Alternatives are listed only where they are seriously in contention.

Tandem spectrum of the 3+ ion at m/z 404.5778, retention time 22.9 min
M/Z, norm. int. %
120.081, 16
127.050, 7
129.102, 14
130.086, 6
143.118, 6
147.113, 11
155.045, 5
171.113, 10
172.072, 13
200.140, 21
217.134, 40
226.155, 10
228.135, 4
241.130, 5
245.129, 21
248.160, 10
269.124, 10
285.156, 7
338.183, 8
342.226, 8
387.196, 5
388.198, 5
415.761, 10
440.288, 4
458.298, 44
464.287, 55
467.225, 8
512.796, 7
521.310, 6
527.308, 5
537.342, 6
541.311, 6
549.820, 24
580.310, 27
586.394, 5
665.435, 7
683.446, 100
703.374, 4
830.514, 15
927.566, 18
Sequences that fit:
#1 LGNPFPKPLTK, 99%
PTMs: none; Theoretical neutral mass: 1210.7074 Da; Precursor mass error: +3.4 ppm; Bonds covered: 9 of 10; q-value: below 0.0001; Protein match: UDP-N-acetylglucosamine pyrophosphorylase related protein (Celly_0081, F0RFH4); Protein positions: 14-24; Observed mass: 1210.712 Da
Assignments: y6 at 683.45, y8++ at 464.29, y4 at 458.30, int. PF-CO at 217.13, y10++ at 549.82, int. PF at 245.13, y8 at 927.57, Imm-F at 120.08, y7 at 830.51, y1-H2O at 129.10, int. GN at 172.07, y1 at 147.11, y2 at 248.16, int. GNP at 269.12, y7++ at 415.76, b2 at 171.11, int. PK at 226.16, y6++ at 342.23, y9-NH3++ at 512.80, b3 at 285.16, y6-H2O at 665.44, y1-NH3 at 130.09, y9++ at 521.31, a2 at 143.12, int. PKPLT at 537.34, y10-NH3++ at 541.31, y5 at 586.39, y4-H2O at 440.29

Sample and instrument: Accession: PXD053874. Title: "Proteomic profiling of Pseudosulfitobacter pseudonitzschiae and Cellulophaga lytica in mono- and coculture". The study covers Cellulophaga lytica and Pseudosulfitobacter pseudonitzschiae. Peptides were generated by digestion with trypsin. Which instrument and fragmentation? Orbitrap Exploris 480 and HCD.